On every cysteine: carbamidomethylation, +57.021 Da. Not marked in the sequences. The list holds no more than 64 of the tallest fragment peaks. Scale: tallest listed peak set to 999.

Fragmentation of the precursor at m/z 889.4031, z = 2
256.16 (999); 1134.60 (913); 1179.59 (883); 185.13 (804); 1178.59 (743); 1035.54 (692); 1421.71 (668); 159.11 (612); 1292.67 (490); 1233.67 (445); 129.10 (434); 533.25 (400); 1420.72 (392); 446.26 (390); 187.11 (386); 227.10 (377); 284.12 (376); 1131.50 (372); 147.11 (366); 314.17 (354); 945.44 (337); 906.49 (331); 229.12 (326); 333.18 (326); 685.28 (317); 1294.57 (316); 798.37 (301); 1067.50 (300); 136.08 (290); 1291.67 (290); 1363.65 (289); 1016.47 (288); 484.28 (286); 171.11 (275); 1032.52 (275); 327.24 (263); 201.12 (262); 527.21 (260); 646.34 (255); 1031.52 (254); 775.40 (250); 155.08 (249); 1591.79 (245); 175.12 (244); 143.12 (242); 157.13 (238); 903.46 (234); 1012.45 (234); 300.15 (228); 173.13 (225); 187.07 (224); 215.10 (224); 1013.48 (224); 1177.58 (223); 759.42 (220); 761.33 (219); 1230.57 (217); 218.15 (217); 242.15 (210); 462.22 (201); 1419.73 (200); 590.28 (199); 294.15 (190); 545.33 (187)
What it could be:
1. VTGPEYDAFIDEFM[Oxidation]K [0.90]
Calculated monoisotopic mass: 1776.7917 Da
Error: -0.0 ppm
Intensity explained: 18%
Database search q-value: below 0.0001
Residues the ladder does not order: V1-T2, G3-E5, D11-F13
Assigned peaks: 129.10 y1-H2O, 136.08 immonium Y, 147.11 y1, 173.13 a2, 201.12 b2, 294.15 y2, 685.28 y5, 798.37 y6, 945.44 y7, 1016.47 y8, 1067.50 y9-CH4SO, 1131.50 y9, 1294.57 y10

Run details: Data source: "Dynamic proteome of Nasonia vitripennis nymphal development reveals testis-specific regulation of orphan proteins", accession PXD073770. The origin of the sample is Nasonia vitripennis. The protein sample was treated with trypsin for digestion. The instrument in this experiment was Q Exactive HF.